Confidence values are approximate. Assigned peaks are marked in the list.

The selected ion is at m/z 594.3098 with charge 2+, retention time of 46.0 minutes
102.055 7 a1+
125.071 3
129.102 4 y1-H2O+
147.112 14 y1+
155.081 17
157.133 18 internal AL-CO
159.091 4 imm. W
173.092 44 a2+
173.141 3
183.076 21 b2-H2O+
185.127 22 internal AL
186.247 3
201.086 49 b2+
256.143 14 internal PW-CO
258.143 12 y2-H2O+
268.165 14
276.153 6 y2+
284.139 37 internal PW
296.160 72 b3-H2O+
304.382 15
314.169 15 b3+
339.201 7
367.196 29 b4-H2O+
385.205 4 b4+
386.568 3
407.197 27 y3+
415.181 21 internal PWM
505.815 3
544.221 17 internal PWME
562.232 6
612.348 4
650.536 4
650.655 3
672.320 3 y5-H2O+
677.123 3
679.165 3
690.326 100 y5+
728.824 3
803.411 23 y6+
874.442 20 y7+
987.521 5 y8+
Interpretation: EALALPWMEK, probability 0.99
Theoretical neutral mass: 1186.6056 Da
Precursor error: -0.5 ppm
Matched intensity: 86%
Bonds covered: 7 of 9
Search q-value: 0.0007
Stretches of unproven order: E1-A2, P6-W7

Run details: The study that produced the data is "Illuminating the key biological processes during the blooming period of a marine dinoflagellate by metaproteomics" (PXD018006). Sample origin: Prorocentrum donghaiense. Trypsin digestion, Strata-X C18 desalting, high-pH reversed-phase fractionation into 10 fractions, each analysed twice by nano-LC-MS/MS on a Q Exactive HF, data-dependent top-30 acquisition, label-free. Experimental condition: material: cells (field phytoplankton); setting: coastal sea, dinoflagellate bloom area; extract: tryptic peptides, high-pH reversed-phase fraction. Digestion: trypsin. Mass spectrometer: Q Exactive HF. Fragmentation method: HCD.